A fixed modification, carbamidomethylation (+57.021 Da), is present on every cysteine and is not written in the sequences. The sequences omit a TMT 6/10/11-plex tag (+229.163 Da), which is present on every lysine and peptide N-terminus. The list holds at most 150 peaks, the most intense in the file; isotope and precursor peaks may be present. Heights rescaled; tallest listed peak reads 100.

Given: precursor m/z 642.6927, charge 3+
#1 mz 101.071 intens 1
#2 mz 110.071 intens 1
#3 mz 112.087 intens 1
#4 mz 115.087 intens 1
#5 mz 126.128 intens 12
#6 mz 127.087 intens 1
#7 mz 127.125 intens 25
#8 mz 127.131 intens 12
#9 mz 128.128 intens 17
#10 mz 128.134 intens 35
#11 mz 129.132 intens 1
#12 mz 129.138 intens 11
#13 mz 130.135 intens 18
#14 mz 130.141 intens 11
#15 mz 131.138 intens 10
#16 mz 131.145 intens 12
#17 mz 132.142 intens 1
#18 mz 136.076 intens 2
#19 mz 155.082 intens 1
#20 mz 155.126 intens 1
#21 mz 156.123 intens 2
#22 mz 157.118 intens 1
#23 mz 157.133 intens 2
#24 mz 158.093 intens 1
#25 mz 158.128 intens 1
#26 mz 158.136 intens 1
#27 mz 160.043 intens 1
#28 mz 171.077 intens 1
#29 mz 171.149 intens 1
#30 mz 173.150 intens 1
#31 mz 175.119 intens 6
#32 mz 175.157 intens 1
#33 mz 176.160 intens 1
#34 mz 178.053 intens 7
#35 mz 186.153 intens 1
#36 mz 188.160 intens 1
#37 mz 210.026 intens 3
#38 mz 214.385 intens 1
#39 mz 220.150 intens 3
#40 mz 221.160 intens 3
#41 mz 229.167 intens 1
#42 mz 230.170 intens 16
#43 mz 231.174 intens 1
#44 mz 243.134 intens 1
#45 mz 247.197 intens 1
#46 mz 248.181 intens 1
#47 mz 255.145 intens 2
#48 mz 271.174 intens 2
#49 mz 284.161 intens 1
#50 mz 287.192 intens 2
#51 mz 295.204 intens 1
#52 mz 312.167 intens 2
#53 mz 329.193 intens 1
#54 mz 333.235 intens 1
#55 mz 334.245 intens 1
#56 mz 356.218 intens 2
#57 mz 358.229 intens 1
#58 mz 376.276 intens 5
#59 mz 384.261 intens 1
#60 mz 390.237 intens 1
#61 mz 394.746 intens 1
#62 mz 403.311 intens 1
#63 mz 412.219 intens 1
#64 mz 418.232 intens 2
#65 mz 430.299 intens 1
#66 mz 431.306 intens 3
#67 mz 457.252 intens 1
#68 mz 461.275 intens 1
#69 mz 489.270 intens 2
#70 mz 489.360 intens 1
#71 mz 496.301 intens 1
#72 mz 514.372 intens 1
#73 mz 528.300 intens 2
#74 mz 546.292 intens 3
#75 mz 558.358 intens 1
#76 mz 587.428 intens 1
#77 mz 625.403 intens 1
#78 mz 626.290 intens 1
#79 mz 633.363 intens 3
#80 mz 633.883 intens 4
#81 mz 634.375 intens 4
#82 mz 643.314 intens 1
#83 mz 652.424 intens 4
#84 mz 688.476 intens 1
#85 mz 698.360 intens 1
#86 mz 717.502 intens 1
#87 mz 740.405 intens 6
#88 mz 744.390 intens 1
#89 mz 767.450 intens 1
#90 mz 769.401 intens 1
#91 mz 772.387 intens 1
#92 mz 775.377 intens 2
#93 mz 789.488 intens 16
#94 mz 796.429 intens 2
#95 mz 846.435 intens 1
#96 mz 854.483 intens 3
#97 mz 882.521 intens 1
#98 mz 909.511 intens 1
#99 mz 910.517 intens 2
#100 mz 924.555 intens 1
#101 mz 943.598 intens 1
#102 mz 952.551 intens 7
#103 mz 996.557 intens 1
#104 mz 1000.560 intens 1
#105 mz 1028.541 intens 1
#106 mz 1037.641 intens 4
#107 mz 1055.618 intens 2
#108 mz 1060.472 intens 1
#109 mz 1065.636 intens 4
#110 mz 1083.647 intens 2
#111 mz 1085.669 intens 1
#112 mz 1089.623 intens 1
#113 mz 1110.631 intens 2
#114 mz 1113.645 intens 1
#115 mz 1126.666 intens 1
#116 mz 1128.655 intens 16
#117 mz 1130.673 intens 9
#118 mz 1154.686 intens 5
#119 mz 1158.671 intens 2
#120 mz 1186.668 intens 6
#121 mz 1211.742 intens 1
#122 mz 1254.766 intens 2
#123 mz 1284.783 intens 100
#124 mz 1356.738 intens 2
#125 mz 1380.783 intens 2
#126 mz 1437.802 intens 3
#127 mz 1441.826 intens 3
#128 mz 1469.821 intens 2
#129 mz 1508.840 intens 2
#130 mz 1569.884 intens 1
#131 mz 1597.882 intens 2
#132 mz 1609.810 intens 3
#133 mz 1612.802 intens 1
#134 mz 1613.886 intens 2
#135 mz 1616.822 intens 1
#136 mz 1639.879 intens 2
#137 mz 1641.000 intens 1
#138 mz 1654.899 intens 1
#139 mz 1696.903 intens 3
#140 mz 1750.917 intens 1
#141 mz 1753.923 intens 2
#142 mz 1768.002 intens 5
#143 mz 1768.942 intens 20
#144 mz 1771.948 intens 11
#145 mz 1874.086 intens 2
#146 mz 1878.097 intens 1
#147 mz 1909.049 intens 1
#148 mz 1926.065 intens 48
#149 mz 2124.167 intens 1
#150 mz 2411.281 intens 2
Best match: GMAGPEGKP[Oxidation]GLQGPR (probable)
Modified residues: oxidation on P9; Chemical formula: C77[13C]8H142N22[15N]2O24S; Calculated monoisotopic mass: 1925.0559 Da; Matched intensity: 48%; Source protein: Collagen alpha-1(VII) chain (COL7A1, Q02388); Species: Homo sapiens; Measured neutral mass: 1925.056 Da; Residues the ladder does not order: P5-E6, G7-K8, P9-G10
Peak annotations: 101.071 [Q immonium], 112.087 [R-NH3 immonium], 126.128 [tag reporter], 127.125 [tag reporter], 127.131 [tag reporter], 128.128 [tag reporter], 128.134 [tag reporter], 129.132 [tag reporter], 129.138 [tag reporter], 130.135 [tag reporter], 130.141 [tag reporter], 131.138 [tag reporter], 131.145 [tag reporter], 132.142 [tag reporter M+1], 158.093 [y1-NH3], 175.119 [y1], 230.170 [whole tag], 231.174 [whole tag M+1], 255.145 [y2-NH3], 287.192 [b1], 312.167 [y3-NH3], 329.193 [y3], 390.237 [a2], 418.232 [b2], 457.252 [y4], 461.275 [a3], 489.270 [b3], 546.292 [b4], 633.363 [y10-H2O++], 740.405 [y7], 744.390 [a6], 772.387 [b6], 1154.686 [y9], 1158.671 [a8], 1186.668 [b8], 1356.738 [b10], 1380.783 [y11], 1437.802 [y12], 1441.826 [a11], 1469.821 [b11], 1508.840 [y13], 1569.884 [a12], 1597.882 [b12], 1639.879 [y14], 1654.899 [b13], 1926.065 [precursor]

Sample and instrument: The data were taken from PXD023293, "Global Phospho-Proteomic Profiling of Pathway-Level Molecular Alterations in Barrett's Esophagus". Taxonomy: Homo sapiens. Sample details: material: esophageal biopsy; multiplexed: Barrett's esophagus, paired adjacent normal and non-Barrett's control biopsies. The peptides come from proteins digested with trypsin. The instrument used was Q Exactive HF-X. Peaks come from MaxQuant's processed lists, in which most multiply charged fragments are given as 1+.